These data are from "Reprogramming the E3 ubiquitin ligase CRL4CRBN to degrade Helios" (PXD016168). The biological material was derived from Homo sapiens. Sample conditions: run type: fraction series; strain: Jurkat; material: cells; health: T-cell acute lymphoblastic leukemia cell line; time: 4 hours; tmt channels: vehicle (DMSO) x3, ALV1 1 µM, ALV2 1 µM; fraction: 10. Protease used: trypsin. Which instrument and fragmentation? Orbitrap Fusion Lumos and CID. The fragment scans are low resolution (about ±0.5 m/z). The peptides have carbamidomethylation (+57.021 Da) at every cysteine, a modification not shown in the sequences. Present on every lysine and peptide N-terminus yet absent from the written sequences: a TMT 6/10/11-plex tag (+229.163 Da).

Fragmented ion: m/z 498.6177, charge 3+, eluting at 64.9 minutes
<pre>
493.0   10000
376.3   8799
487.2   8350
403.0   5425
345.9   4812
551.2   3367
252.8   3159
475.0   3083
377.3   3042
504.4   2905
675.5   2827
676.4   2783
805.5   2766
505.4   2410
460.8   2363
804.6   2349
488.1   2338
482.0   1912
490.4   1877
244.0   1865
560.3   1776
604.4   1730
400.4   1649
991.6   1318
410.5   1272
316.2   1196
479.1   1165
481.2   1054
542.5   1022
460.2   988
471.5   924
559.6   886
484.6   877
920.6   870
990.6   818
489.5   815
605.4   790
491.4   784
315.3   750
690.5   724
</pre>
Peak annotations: 376.3 [y1 +K] | 504.4 [y2 +Q] | 252.8 [y2^2] | 690.5 [y4 +N[Deamidated]A] | 345.9 [y4^2] | 410.5 [y5^2 +E] | 559.6 [y8^2 +LNA] | 490.4 [b2 +FL] | 604.4 [b3 +N] | 675.5 [b4 +A] | 804.6 [b5 +E] | 403.0 [b5^2] | 460.2 [b6^2 +N[Deamidated]] | 990.6 [b7 +A] | 493.0 [p-H2O^3] | 491.4 [b2 iso1] | 605.4 [b3 iso1]
Suggested sequence: FLNAEN[Deamidated]AQK (moderate); FLN[Deamidated]AENAQK (very weak)
Observed mass: 1492.831 Da